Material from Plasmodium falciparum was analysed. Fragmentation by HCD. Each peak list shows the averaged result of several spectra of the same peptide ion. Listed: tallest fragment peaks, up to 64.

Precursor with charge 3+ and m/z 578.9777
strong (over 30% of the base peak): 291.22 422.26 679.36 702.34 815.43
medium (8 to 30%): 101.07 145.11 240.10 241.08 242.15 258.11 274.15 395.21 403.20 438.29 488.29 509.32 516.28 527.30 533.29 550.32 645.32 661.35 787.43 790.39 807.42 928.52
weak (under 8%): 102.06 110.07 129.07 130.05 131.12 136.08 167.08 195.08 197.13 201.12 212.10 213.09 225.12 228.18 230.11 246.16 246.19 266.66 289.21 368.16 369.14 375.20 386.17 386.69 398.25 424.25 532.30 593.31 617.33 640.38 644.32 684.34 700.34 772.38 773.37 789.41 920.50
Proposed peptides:
- (itraq4)-EELEGLIQEQMK(itraq4) (prob. 0.99)
Modifications: an iTRAQ 4-plex tag on the N-terminus and an iTRAQ 4-plex tag on K12 | Chemical formula: C69[13C]6H127N17[15N]2O25S | Theoretical neutral mass: 1733.9113 Da | Bond coverage: 11 of 11
Annotated peaks: 101.07 imm(Q), 102.06 imm(E), 145.11 intact tag, 230.11 QE-CO internal, 240.10 QE-H2O internal, 242.15 IQ internal, 246.16 a1, 258.11 QE internal, 274.15 b1, 291.22 y1, 368.16 QEQ-H2O internal, 375.20 a2, 386.17 QEQ internal, 395.21 y5-H2O 2+, 403.20 b2, 422.26 y2, 488.29 a3, 516.28 b3, 532.30 y3-H2O, 533.29 y3-NH3, 550.32 y3, 617.33 a4, 645.32 b4, 661.35 y4-H2O, 679.36 y4, 684.34 b5-H2O, 702.34 b5, 787.43 a6, 789.41 y5-H2O, 790.39 y5-NH3, 807.42 y5, 815.43 b6, 920.50 y6, 928.52 b7